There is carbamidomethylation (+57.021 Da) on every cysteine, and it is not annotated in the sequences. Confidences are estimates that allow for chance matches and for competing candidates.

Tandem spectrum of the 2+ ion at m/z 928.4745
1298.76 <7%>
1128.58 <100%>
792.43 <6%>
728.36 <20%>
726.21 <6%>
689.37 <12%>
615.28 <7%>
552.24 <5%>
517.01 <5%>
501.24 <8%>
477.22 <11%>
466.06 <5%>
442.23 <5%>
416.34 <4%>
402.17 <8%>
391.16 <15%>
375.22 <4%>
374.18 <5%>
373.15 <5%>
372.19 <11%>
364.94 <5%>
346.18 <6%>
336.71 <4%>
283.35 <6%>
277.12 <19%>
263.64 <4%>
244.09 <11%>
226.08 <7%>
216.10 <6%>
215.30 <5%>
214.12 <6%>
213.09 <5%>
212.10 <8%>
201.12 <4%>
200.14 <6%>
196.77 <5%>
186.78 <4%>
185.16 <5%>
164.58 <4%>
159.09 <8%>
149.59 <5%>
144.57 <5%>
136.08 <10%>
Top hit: [-17.0265]-QLFENIPNIDVIMGGGR
Probability correct: 90%
Calculated mass: 1854.9298 Da; Precursor mass error: +2.5 ppm; Matched intensity: 63%; Cleavages seen: 7 of 16; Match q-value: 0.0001; Neutral mass: 1854.934 Da
Annotation:
1298.76 <7%> (unassigned)
1128.58 <100%> (y11+)
792.43 <6%> (unassigned)
728.36 <20%> (b6+)
726.21 <6%> (unassigned)
689.37 <12%> (y7+)
615.28 <7%> (b5+)
552.24 <5%> (unassigned)
517.01 <5%> (unassigned)
501.24 <8%> (b4+)
477.22 <11%> (y5+)
466.06 <5%> (unassigned)
442.23 <5%> (int NIDV)
416.34 <4%> (unassigned)
402.17 <8%> (unassigned)
391.16 <15%> (int FEN)
375.22 <4%> (unassigned)
374.18 <5%> (unassigned)
373.15 <5%> (int FEN-H2O)
372.19 <11%> (b3+)
364.94 <5%> (unassigned)
346.18 <6%> (y4+)
336.71 <4%> (unassigned)
283.35 <6%> (unassigned)
277.12 <19%> (int FE)
263.64 <4%> (unassigned)
244.09 <11%> (int EN)
226.08 <7%> (int EN-H2O)
216.10 <6%> (int EN-CO)
215.30 <5%> (unassigned)
214.12 <6%> (unassigned)
213.09 <5%> (unassigned)
212.10 <8%> (int PN)
201.12 <4%> (unassigned)
200.14 <6%> (unassigned)
196.77 <5%> (unassigned)
186.78 <4%> (unassigned)
185.16 <5%> (unassigned)
164.58 <4%> (unassigned)
159.09 <8%> (unassigned)
149.59 <5%> (unassigned)
144.57 <5%> (unassigned)
136.08 <10%> (unassigned)

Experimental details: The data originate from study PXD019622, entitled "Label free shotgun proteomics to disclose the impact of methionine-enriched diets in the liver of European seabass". The sample was prepared from Dicentrarchus labrax. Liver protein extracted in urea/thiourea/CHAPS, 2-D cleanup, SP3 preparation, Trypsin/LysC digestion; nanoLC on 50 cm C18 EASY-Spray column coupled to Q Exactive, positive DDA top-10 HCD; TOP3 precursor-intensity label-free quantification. Recorded for this sample: material: liver; time: 85 days of feeding. Digestion was done with trypsin. The mass spectrometer was Q Exactive.